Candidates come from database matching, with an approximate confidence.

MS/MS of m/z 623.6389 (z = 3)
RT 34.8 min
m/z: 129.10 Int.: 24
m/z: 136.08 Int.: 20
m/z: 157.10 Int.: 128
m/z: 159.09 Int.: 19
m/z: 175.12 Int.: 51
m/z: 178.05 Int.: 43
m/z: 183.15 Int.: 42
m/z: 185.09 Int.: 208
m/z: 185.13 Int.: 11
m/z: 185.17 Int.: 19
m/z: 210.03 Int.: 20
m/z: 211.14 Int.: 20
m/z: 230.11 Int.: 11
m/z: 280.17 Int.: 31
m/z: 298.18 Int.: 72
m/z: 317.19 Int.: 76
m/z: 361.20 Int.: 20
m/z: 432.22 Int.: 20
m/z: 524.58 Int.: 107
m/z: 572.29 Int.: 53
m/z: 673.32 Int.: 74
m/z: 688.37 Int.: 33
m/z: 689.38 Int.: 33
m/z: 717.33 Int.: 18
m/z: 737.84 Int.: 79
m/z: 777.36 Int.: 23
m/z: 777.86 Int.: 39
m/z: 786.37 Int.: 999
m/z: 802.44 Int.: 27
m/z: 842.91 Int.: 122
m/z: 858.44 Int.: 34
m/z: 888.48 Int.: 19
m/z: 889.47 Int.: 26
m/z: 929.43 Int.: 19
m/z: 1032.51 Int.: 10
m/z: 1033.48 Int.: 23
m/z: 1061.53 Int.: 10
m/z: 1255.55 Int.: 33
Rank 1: SPLPESDREPSLEDAAR (99%)
Elemental formula: C77H125N23O31
Matched intensity: 83%
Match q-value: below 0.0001
Protein's organism: Amycolatopsis mediterranei
Fragment matches: 786.37 (y_14++), 185.09 (b_2), 157.10 (a_2), 842.91 (y_15++), 524.58 (y_14+++), 737.84 (y_13++), 317.19 (y_3), 673.32 (y_12++), 298.18 (b_3), 572.29 (y_10++), 175.12 (y_1), 183.15 (internal PL-CO), 777.86 (y_14-NH3++), 858.44 (y_8), 280.17 (b_3-H2O), 777.36 (y_14-H2O++), 211.14 (internal PL), 432.22 (y_4)

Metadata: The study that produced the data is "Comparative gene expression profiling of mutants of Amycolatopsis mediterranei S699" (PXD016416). The sample under study is from Amycolatopsis mediterranei S699. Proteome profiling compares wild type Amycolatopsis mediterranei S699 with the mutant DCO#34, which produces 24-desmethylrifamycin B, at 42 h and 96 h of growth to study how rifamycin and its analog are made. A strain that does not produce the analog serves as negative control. Recorded for this sample: material: cells. The digesting enzyme was trypsin. The data come from Q Exactive.